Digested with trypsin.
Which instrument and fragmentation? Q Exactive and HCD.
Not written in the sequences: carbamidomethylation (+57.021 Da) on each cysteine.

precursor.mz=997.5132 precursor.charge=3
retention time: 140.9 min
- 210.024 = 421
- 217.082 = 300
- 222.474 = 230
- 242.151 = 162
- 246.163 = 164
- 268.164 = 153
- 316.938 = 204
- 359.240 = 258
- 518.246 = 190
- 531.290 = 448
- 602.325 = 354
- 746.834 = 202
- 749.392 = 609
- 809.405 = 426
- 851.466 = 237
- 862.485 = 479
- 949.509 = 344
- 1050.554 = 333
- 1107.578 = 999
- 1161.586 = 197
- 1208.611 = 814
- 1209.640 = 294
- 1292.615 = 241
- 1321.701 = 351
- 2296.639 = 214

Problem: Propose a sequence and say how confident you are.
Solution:
1) SETSLKYPGLSEFVMLTGTSLFAGDALR - 0.99

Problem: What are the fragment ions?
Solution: b2 at 217.08, int. PGL at 268.16, y3 at 359.24, b5 at 518.25, y5 at 531.29, y6 at 602.33, y7 at 749.39, b7 at 809.41, y8 at 862.49, y9 at 949.51, y10 at 1050.55, y11 at 1107.58, y12 at 1208.61, b12 at 1292.62, y13 at 1321.70